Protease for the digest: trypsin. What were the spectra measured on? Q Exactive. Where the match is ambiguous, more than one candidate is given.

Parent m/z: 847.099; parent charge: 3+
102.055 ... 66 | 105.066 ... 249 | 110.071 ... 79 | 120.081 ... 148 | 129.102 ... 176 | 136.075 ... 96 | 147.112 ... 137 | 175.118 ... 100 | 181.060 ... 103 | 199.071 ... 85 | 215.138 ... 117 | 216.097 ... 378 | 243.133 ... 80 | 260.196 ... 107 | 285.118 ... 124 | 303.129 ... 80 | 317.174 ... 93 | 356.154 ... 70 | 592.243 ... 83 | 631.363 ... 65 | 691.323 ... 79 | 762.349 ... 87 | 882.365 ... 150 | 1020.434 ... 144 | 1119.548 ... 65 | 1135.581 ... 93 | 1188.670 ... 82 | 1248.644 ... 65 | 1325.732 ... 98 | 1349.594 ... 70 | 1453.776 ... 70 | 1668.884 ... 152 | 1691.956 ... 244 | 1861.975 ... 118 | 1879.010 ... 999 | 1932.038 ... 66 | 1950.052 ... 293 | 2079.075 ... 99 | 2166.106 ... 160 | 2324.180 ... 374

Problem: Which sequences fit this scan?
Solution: {"SQSASEAPLSQQHTLETLLEEIK": 0.99}

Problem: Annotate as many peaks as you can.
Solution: 147.112 y1+ +K, 260.196 y2+ +I, 631.363 y5+ +LEE, 1188.670 y10+, 1325.732 y11+ +H, 1453.776 y12+ +Q, 1668.884 y14+ +SQ, 1879.010 y16+ +PL, 1950.052 y17+ +A, 2079.075 y18+ +E, 2166.106 y19+ +S, 2324.180 y21+ +SA, 216.097 b2+ +SQ, 303.129 b3+ +S, 129.102 y1-H2O+, 1861.975 y16-NH3+, 1932.038 y17-H2O+, 199.071 b2-NH3+, 285.118 b3-H2O+, 356.154 b4-H2O+, 215.138 internal TL, 243.133 internal LE, 102.055 imm. E, 110.071 imm. H

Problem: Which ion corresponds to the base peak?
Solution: m/z 1879.010 is y16+: the last 16 residues (PLSQQHTLETLLEEIK), charge 1+.

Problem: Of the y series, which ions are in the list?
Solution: y1, y2, y5, y10, y11, y12, y14, y16, y17, y18, y19 and y21.

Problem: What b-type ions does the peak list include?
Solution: b2 and b3.

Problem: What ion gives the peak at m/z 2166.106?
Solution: m/z 2166.106 is assigned as y19+, that is, the last 19 residues (SEAPLSQQHTLETLLEEIK), charge 1+.